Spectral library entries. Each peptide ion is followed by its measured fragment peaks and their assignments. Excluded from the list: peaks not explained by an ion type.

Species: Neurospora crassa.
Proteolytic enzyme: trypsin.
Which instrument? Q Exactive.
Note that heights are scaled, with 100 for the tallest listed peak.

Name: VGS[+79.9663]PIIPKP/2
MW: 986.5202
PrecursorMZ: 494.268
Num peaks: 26
116.071 74 y1
129.103 60 a2
139.086 9 b2-H2O
157.097 10 b2
183.149 10 PI-CO internal
211.144 15 PI internal
226.119 10 b3-H3PO4
226.155 100 y2-H2O
244.166 10 y2
323.172 4 b4-H3PO4
324.095 7 b3
324.228 2 PII internal
332.725 5 y6 2+
339.240 8 IPK internal
341.219 27 y3
367.234 5 y7-H3PO4 2+
378.143 1 S[+79.9663]PI internal
395.746 3 y8-H3PO4 2+
436.255 11 b5-H3PO4
454.305 10 y4
506.239 4 a5
534.232 2 b5
549.341 9 b6-H3PO4
567.388 1 y5
664.434 2 y6
790.479 4 y8-H3PO4
How sure: 99%

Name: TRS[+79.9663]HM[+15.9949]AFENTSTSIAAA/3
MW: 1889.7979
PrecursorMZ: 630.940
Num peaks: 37
110.072 12 Imm-H
120.081 17 Imm-F
143.082 58 y2-H2O
161.092 100 y2
171.077 27 TS-H2O internal
173.129 14 SI-CO internal
189.087 10 TS internal
201.123 17 SI internal
216.098 10 NT internal
232.130 6 y3
241.130 5 b2-NH3
258.157 11 b2
306.141 5 b5-H3PO4 2+
341.659 4 b6-H3PO4 2+
355.129 10 b5 2+
390.647 5 b6 2+
464.244 17 b4-H3PO4
479.716 10 b8-H3PO4 2+
528.705 15 b8 2+
536.735 27 b9-H3PO4 2+
585.725 53 b9 2+
587.256 21 b10-H3PO4 2+
611.273 4 b5-H3PO4
627.244 52 b10-H2O 2+
636.245 25 b10 2+
670.758 20 b11-H2O 2+
679.763 5 b11 2+
682.306 5 b6-H3PO4
709.249 9 b5
721.285 12 b12-H2O 2+
724.815 4 b13-H3PO4 2+
764.799 15 b13-H2O 2+
780.287 10 b6
829.380 5 b7-H3PO4
927.350 11 b7
958.421 5 b8-H3PO4
1056.401 5 b8
How sure: 90%
Other possibilities: T[+79.9663]RSHM[+15.9949]AFENTSTSIAAA (confidence 10%)